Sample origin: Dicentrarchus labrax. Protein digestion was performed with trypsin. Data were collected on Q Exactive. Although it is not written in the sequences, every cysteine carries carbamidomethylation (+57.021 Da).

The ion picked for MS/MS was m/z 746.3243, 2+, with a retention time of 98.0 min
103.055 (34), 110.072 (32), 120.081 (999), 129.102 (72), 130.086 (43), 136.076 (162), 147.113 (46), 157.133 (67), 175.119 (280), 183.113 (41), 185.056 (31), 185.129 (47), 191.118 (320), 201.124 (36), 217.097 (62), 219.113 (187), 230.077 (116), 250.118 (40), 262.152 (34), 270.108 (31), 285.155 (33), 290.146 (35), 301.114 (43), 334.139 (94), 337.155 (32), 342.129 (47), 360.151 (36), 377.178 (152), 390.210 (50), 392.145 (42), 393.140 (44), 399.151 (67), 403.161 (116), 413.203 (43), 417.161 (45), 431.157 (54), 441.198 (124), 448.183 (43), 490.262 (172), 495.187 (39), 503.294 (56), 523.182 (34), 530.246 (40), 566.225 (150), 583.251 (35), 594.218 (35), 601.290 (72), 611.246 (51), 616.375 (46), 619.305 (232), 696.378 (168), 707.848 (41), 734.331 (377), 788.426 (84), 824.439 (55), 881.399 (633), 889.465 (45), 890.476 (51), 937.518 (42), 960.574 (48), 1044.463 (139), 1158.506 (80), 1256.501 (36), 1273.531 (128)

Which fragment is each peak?
175.119	y1
290.146	y2
377.178	y3
490.262	y4
619.305	y5
734.331	y6
881.399	y7
1044.463	y8
1158.506	y9
1273.531	y10
219.113	b2
334.139	b3
448.183	b4
611.246	b5
360.151	y3-NH3
601.290	y5-H2O
1256.501	y10-NH3
431.157	b4-NH3
594.218	b5-NH3
191.118	a2
583.251	a5
183.113	internal IS-H2O
201.124	internal IS
230.077	internal DN
301.114	internal ADN
392.145	internal FDE
393.140	internal DNY
120.081	imm F
136.076	imm Y

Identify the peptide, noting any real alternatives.
FADNYFDEISDR (prob. 99%)

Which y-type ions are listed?
y1, y2, y3, y4, y5, y6, y7, y8, y9 and y10.

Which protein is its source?
TLDc domain-containing protein (si:ch211-197g15.9, A0A8C4HM13), residues 426 to 437.

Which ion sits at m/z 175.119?
You are looking at y1 at m/z 175.119, which corresponds to the last residue (R), charge 1+.

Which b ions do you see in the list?
b2, b3, b4 and b5.